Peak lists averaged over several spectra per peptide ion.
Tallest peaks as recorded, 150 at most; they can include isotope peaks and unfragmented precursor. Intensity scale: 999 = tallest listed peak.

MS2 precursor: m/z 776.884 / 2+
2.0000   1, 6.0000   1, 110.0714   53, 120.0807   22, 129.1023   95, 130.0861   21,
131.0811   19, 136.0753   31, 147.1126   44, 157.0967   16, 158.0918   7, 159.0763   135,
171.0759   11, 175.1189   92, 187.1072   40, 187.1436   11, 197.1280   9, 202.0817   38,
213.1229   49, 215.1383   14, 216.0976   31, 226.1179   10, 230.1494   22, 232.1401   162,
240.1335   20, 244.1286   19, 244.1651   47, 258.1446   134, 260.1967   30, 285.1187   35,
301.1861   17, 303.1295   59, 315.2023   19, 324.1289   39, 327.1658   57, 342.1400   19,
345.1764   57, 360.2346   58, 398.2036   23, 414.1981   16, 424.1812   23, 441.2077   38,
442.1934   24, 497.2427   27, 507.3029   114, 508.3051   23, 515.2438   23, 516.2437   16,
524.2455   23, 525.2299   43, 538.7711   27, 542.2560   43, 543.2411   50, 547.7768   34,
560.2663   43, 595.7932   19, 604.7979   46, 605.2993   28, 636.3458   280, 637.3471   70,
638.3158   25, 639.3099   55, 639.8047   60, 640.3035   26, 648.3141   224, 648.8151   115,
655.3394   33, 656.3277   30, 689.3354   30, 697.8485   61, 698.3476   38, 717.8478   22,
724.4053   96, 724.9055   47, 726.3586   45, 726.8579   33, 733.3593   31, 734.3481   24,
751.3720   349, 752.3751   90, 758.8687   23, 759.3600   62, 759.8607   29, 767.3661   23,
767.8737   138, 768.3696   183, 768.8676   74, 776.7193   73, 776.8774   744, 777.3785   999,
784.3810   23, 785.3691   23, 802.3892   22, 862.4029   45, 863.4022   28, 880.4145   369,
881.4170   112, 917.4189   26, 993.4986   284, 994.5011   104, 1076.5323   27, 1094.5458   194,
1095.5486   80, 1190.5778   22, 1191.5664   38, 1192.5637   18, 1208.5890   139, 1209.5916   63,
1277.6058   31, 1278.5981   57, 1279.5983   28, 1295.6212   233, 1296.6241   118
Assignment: TGVSNTLEN[Deamidated]EFKGR
Chance of being right: 0.99
Modified residues: deamidation on N9
Chemical formula: C65H105N19O25
Calculated mass: 1551.7529 Da
Share of listed intensity explained: 89%
Protein match: Chaperone protein Skp (skp, P0AEU7)
Protein's organism: Escherichia coli
Stretches of unproven order: none
Marked peaks: precursor++ 13C at 777.3785 | precursor++ at 776.8774 | y7 at 880.4145 | y6 at 751.3720 | y8 at 993.4986 | y5 at 636.3458 | y11 at 1295.6212 | y11++ at 648.3141 | y9 at 1094.5458 | precursor-NH3++ at 768.3696 | y2 at 232.1401 | y10 at 1208.5890 | precursor-H2O++ at 767.8737 | b2 at 159.0763 | b3 at 258.1446 | y11 13C at 1296.6241 | y11++ 13C at 648.8151 | y4 at 507.3029 | y7 13C at 881.4170 | y8 13C at 994.5011 | internal GV-CO at 129.1023 | y1 at 175.1189 | y6 13C at 752.3751 | y9 13C at 1095.5486 | precursor-NH3++ 13C at 768.8676 | y5 13C at 637.3471 | y10 13C at 1209.5916 | y12++ at 697.8485 | y11-NH3++ at 639.8047 | internal SNT at 303.1295 | y3 at 360.2346 | b4-H2O at 327.1658 | y11-NH3 at 1278.5981 | b4 at 345.1764 | y11-H2O++ at 639.3099 | b6-NH3 at 543.2411 | y10++ at 604.7979 | y7-H2O at 862.4029 | y13++ at 726.3586 | b6-H2O at 542.2560 | b6 at 560.2663 | internal VS at 187.1072 | y12++ 13C at 698.3476 | y10-NH3 at 1191.5664 | b5-H2O at 441.2077 | internal SN at 202.0817 | internal SNT-H2O at 285.1187 | y9++ at 547.7768 | b7-H2O at 655.3394 | y13++ 13C at 726.8579 | y11-H2O at 1277.6058 | y6-H2O at 733.3593 | internal NT at 216.0976 | b7-NH3 at 656.3277 | y12-NH3++ at 689.3354 | y11-NH3 13C at 1279.5983 | y7-H2O 13C at 863.4022 | y10++ 13C at 605.2993 | y9-H2O at 1076.5323 | y9-H2O++ at 538.7711 | y11-NH3++ 13C at 640.3035 | b9 at 917.4189 | y6-NH3 at 734.3481 | b5-NH3 at 442.1934 | b8-H2O at 784.3810 | b8-NH3 at 785.3691 | y4 13C at 508.3051 | immonium F at 120.0807 | a3 at 230.1494 | y13-NH3++ at 717.8478 | b8 at 802.3892 | y10-H2O at 1190.5778 | b3-H2O at 240.1335 | internal GVS at 244.1286 | a2 at 131.0811 | y10-H2O++ at 595.7932 | y10-NH3 13C at 1192.5637 | internal GV at 157.0967 | internal TL at 215.1383 | internal TL-CO at 187.1436 | internal GVS-H2O at 226.1179 | internal TL-H2O at 197.1280 | y1-NH3 at 158.0918

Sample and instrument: This sample is of Escherichia coli origin. Acquired with HCD fragmentation.